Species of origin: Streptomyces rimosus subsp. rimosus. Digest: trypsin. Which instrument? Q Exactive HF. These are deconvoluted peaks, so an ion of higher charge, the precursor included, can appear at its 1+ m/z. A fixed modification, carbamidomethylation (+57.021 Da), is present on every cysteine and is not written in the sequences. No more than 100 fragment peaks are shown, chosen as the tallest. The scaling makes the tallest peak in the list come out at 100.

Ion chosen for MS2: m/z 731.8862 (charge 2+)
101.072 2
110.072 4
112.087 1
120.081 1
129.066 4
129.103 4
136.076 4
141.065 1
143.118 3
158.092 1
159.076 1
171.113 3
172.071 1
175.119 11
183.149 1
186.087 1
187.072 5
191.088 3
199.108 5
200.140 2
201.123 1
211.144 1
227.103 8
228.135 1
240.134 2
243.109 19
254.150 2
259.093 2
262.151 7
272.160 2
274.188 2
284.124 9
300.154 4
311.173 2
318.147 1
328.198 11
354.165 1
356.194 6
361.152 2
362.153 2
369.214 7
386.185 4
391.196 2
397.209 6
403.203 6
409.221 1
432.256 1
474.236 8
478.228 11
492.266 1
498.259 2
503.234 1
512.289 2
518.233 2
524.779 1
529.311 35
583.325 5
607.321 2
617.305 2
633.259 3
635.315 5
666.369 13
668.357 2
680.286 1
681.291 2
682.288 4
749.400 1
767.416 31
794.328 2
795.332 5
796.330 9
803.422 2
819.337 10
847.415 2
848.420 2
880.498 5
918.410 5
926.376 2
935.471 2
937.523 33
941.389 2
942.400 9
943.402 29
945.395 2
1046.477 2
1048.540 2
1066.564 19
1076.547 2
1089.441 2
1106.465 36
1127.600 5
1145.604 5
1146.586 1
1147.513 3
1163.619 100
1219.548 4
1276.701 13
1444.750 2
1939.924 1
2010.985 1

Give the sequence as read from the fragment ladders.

The precursor at m/z 731.8862, charge 2+, has a neutral mass of 1461.758 Da.

y-ion series, C-terminus onward, starting at 19.018 (water plus a proton):
y1 175.119: +156.101 = R
y2 274.188: +99.069 = V
y4 432.256: +158.068 = maybe A + S, or G + T; order not shown
y5 529.311: +97.055 = P
y6 666.369: +137.058 = H
y7 767.416: +101.047 = T
y8 880.498: +113.082 = L/I
y9 937.523: +57.025 = G
y10 1066.564: +129.041 = E
y11 1163.619: +97.055 = P
y12 1276.701: +113.082 = L/I
Last y -> MH+ (whole peptide): 186.06 = maybe W, or A + D, or E + G; order not shown

Start at 1.007 (a proton) and follow the b series from the N-terminus:
b ion 187.072: +186.065 = maybe W, or A + D, or E + G; order not shown
b ion 300.154: +113.082 = L/I
b ion 397.209: +97.055 = P

These singly charged ions give only part of the sequence: [186.065]LPEGLTHP[158.068]VR. Any L could be I.

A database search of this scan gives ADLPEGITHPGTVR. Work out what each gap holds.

The gap of 186.065 is AD, calculated 186.064.
The gap of 158.068 is GT, calculated 158.069.
Whole peptide: calculated 1461.758 Da, measured 1461.758.

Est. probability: 99%
Ion assignments: {"y1 +R": 175.119, "y2 +V": 274.188, "y4 +GT": 432.256, "y5 +P": 529.311, "y6 +H": 666.369, "y7 +T": 767.416, "y8 +I": 880.498, "y9 +G": 937.523, "y10 +E": 1066.564, "y11 +P": 1163.619, "y12 +L": 1276.701, "b2 +AD": 187.072, "b3 +L": 300.154, "b4 +P": 397.209, "y1-NH3": 158.092, "y7-H2O": 749.400, "y10-H2O^2+": 524.779, "y11-H2O": 1145.604, "y11-NH3": 1146.586, "a2": 159.076, "a3": 272.160, "a4": 369.214, "int GI-CO": 143.118, "int GI": 171.113, "int LP-CO": 183.149, "int PE-CO": 199.108, "int TV": 201.123, "int LP": 211.144, "int PE": 227.103, "int PEG": 284.124, "int GITH": 409.221, "int PEGIT": 498.259, "int PEGITH": 635.315, "Imm-H": 110.072, "Imm-R-NH3": 112.087}